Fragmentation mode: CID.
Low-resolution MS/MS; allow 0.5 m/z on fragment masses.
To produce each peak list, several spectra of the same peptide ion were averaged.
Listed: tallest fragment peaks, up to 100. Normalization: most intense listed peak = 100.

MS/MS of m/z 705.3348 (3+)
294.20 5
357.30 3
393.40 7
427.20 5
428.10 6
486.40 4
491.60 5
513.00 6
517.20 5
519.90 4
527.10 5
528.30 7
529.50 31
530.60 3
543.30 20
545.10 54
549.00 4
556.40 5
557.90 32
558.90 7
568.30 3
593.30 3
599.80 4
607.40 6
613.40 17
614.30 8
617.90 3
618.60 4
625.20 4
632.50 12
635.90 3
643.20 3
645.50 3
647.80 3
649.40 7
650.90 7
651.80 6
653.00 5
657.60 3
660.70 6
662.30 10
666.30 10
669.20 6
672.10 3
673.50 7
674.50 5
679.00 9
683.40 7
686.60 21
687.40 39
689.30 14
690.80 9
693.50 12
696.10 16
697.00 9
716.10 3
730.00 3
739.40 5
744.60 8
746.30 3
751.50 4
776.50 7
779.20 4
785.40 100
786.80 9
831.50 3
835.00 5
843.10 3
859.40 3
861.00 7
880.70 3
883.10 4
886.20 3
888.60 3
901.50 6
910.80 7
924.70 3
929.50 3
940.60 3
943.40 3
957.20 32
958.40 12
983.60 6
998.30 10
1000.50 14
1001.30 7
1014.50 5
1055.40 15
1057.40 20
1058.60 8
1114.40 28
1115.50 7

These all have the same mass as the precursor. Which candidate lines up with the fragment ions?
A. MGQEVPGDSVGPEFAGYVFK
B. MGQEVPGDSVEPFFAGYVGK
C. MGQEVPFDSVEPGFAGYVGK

MGQEVPGDSVGPEFAGYVFK, option A. Matched b and y ion counts: 16 for A, 10 for B and 4 for C.

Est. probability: 0.99
Annotation:
y2 +FK	294.20
y5 +GYV	613.40
y7 +FA	831.50
y10 +GPE	1114.40
y10 2+	557.90
y15 2+	785.40
b5	545.10
b10	1000.50
b11 2+ +G	529.50
y6-H2O	666.30
y9 or b11	1057.40
y5 13C	614.30
y10 13C	1115.50